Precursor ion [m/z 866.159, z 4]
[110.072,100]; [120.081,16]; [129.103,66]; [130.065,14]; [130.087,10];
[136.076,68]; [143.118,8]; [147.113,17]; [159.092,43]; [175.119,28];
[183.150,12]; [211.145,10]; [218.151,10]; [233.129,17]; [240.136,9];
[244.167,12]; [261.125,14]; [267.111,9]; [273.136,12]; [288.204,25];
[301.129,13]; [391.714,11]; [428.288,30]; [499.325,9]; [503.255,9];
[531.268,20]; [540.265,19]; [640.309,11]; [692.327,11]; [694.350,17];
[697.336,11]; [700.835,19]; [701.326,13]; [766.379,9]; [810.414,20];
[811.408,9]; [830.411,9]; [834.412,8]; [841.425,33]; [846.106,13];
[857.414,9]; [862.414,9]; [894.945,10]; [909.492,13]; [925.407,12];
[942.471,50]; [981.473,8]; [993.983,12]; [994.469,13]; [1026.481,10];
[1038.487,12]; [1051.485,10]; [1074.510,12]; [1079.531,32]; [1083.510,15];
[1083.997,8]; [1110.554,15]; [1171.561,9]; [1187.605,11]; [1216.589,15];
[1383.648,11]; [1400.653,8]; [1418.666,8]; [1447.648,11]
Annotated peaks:
mz,ion
175.119,y1+ +R
288.204,y2+ +L
694.350,y5+ +YNE
841.425,y6+ +F
942.471,y7+ +T
1079.531,y8+ +H
540.265,y8++
1216.589,y9+ +H
1418.666,y10+ +W(ox)
766.379,y11++ +I
830.411,y12++ +K
894.945,y13++ +E
1083.510,y16++ +DDM(ox)
261.125,b2+ +YP
503.255,b4+ +IE
640.309,b5+ +H
697.336,b6+ +G
810.414,b7+ +I
909.492,b8+ +V
1110.554,b10+ +SN
531.268,y8-H2O++
1400.653,y10-H2O+
700.835,y10-H2O++
701.326,y10-NH3++
233.129,a2+
183.150,internal PI-CO
211.145,internal PI
267.111,internal EH
273.136,internal NW-CO
301.129,internal NW
110.072,immonium H
120.081,immonium F
136.076,immonium Y
159.092,immonium W
Best hit: YPIEHGIVSNWDDM(ox)EKIW(ox)HHTFYNELR
Confidence: 80%
Could also be: YPIEHGIVSNW(ox)DDMEKIW(ox)HHTFYNELR (prob. 5%)
The fragments leave the site open.

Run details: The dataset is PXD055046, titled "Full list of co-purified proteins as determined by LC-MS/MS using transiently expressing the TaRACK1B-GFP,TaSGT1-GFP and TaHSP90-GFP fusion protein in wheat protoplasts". The sample comes from Triticum aestivum. Sample conditions: material: protoplasts; genotype: transient expression of TaSGT1-GFP; treatment: bait TaSGT1-GFP; time: 16 h after transfection; extract: immunoprecipitation eluate. Digestion of the proteins employed trypsin. Fragmentation was done with HCD.